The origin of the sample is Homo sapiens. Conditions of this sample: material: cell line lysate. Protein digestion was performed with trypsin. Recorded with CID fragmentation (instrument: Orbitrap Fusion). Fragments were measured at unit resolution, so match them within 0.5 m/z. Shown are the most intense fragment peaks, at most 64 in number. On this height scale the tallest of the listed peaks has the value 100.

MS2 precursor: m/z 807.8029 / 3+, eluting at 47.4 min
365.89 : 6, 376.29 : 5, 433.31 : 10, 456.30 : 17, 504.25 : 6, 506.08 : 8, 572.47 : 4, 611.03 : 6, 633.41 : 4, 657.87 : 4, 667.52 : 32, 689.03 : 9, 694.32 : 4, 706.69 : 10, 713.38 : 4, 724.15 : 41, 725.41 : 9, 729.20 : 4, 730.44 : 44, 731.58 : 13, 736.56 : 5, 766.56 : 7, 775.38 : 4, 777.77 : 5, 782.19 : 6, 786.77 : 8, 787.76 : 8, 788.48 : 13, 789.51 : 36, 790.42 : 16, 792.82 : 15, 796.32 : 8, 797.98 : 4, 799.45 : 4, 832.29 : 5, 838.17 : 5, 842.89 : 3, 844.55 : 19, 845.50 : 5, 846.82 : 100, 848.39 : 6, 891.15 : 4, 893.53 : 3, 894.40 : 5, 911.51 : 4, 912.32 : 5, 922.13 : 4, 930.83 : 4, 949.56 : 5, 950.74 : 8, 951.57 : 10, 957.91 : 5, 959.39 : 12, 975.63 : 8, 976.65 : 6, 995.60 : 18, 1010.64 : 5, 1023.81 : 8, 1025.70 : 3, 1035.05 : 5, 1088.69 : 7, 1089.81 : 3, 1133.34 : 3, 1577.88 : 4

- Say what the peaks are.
  376.29 y(1) +K[+229.1629]
433.31 y(2) +G
504.25 y(3) +A
633.41 y(4) +E
730.44 y(5) +P
365.89 y(5)^2
844.55 y(6) +N
975.63 y(7) +M
1088.69 y(8) +L
657.87 y(10)^2 +LL
706.69 y(11)^2 +P
911.51 b(6)
456.30 b(6)^2
1010.64 b(7) +V
506.08 b(7)^2
611.03 b(9)^2 +PL
724.15 b(11)^2 +LL
1577.88 b(12) +M
789.51 b(12)^2
846.82 b(13)^2 +N
959.39 b(15)^2 +PE
1023.81 b(17)^2 +AG
893.53 b(6)-H2O
667.52 b(4) or b(10)^2
731.58 y(5) iso1
845.50 y(6) iso1
976.65 y(7) iso1
1089.81 y(8) iso1

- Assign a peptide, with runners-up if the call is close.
  1) [+229.1629]-RIPAEDVPLLLMNPEAGK[+229.1629] (confidence 99%)

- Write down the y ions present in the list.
  y1, y2, y3, y4, y5, y6, y7, y8, y10 and y11.

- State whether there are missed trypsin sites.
  1 skipped, after R1.